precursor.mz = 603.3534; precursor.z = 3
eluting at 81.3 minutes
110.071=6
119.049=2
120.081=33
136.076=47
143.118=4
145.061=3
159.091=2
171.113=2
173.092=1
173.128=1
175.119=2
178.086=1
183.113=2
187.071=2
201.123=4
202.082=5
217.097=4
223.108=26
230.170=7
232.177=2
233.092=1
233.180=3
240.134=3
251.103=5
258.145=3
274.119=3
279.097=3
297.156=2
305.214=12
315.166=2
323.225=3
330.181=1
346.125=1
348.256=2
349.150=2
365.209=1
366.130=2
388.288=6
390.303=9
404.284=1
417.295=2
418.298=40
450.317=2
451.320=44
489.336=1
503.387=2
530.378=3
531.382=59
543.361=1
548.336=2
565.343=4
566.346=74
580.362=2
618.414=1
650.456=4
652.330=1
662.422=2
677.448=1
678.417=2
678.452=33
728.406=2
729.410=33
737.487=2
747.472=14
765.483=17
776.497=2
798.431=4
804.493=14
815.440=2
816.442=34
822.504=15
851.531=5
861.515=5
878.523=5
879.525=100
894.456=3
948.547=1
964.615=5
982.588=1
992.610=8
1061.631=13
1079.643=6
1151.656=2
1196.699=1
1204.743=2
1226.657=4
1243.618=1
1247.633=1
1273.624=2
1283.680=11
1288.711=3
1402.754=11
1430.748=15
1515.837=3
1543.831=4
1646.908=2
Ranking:
1) (+304.21)-IIFSGGLSYDK(+304.21)	99%
Chemical formula: C72[13C]14H136N14[15N]4O23 | Calculated mass: 1807.0377 Da | Backbone bonds with an ion: 10 of 10 | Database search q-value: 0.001 | Species: Rattus norvegicus | Observed mass: 1807.038 Da | Termini: one end was not made by the enzyme | Residues whose order the peaks leave open: none
Marked peaks: y1 (451.320), y2 (566.346), y3 (729.410), y3(2+) (365.209), y4 (816.442), b1 (418.298), b2 (531.382), b3 (678.452), b4 (765.483), b5 (822.504), b6 (879.525), b7 (992.610), b8 (1079.643), y2-18 (548.336), y4-18 (798.431), b4-18 (747.472), b5-18 (804.493), b6-18 (861.515), b8-18 (1061.631), a1 (390.303), a2 (503.387), a3 (650.456), a4 (737.487), a6 (851.531), a7 (964.615), int GL-28 (143.118), int SG (145.061), int GL (171.113), int LS-28 (173.128), int LS-18 (183.113), int LS (201.123), int SGG (202.082), int SY-28 (223.108), int SY-18 (233.092), int GLS-18 (240.134), int SY (251.103), int GLS (258.145), int YD (279.097), int SGGL (315.166), int FSGG (349.150), int SYD (366.130), imm. F (120.081), imm. Y (136.076), tag ion (305.214)

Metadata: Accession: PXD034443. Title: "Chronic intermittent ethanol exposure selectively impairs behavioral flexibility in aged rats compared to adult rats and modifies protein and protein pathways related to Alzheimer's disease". The sample analysed here came from Rattus norvegicus. Conditions of this sample: material: hippocampus; time: young adult (8 weeks old at start); tmt mix: ethanol gavage and water gavage rats; fraction: 19. Enzyme: trypsin. MS used: Q Exactive HF.